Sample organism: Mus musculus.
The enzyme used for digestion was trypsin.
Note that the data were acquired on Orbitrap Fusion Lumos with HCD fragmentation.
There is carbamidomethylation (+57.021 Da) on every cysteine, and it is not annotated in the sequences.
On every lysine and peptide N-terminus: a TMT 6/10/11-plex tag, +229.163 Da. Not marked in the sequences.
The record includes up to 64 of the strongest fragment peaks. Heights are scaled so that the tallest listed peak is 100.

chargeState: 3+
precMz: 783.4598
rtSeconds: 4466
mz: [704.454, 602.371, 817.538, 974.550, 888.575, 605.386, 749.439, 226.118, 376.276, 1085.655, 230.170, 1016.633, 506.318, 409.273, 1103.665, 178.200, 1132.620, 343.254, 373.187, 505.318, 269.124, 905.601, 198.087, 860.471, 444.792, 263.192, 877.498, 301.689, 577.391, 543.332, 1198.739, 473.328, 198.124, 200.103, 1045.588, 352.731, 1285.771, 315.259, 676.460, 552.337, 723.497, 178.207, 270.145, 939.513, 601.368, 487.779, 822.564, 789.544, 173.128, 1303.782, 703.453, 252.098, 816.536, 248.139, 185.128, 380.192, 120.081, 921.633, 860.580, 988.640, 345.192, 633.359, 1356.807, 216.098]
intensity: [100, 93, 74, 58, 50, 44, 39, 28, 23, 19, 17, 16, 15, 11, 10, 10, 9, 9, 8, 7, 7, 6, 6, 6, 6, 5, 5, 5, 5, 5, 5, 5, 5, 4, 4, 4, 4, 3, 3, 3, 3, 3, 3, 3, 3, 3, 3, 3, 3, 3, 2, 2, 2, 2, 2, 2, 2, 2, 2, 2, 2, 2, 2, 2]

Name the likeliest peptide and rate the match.
IYVVLAQSISAPQFPEK (99%)

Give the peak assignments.
120.081 -> imm F, 185.128 -> internal LA, 198.087 -> internal QS-H2O, 198.124 -> internal PQ-CO, 200.103 -> internal AQ, 216.098 -> internal QS, 226.118 -> internal PQ, 230.170 -> tag ion, 301.689 -> y3^2, 315.259 -> a1, 343.254 -> b1, 373.187 -> internal PQF, 376.276 -> y1, 487.779 -> y6^2, 505.318 -> y2, 506.318 -> b2, 577.391 -> a3, 602.371 -> y3, 605.386 -> b3, 676.460 -> a4, 704.454 -> b4, 749.439 -> y4, 789.544 -> a5, 817.538 -> b5, 860.471 -> y5-NH3, 860.580 -> a6, 877.498 -> y5, 888.575 -> b6, 974.550 -> y6, 988.640 -> a7, 1016.633 -> b7, 1045.588 -> y7, 1085.655 -> b8-H2O, 1103.665 -> b8, 1132.620 -> y8, 1198.739 -> b9-H2O, 1285.771 -> b10-H2O, 1303.782 -> b10, 1356.807 -> b11-H2O